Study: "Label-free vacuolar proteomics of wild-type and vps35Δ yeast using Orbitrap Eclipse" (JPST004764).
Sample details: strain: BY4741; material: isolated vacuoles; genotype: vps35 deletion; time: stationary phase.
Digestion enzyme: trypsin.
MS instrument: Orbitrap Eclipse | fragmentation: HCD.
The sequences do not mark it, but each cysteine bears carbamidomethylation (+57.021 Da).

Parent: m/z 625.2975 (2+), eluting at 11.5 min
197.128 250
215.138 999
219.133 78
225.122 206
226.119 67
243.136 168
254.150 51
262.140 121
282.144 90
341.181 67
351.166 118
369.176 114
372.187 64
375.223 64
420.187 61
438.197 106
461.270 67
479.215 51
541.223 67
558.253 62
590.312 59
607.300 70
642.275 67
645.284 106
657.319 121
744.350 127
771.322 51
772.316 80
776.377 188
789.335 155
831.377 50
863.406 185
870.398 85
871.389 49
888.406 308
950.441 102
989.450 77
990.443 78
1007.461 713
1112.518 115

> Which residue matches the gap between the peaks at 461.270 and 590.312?
Observed difference: 129.042. Matching residue: glutamate (E). Residue mass: 129.043.

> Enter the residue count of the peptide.
A total of 12 residues.

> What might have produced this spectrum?
EIGSSGEENKVT (very high, 99%)

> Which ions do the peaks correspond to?
215.138 (a2) | 1007.461 (y10) | 225.122 (b2-H2O) | 776.377 (y7) | 863.406 (y8) | 243.136 (b2) | 1112.518 (b11-H2O) | 369.176 (b4-H2O) | 950.441 (y9) | 282.144 (b3-H2O) | 990.443 (y10-NH3) | 219.133 (y2) | 989.450 (y10-H2O) | 461.270 (y4) | 642.275 (b7-H2O) | 372.187 (int. ENK) | 590.312 (y5)

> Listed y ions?
y2, y4, y5, y7, y8, y9 and y10.

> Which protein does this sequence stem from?
Protein PET10 (PET10, P36139), residues 149 to 160.

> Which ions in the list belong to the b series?
b2.

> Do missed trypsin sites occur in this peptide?
Missed cleavage count: 1; located after K10.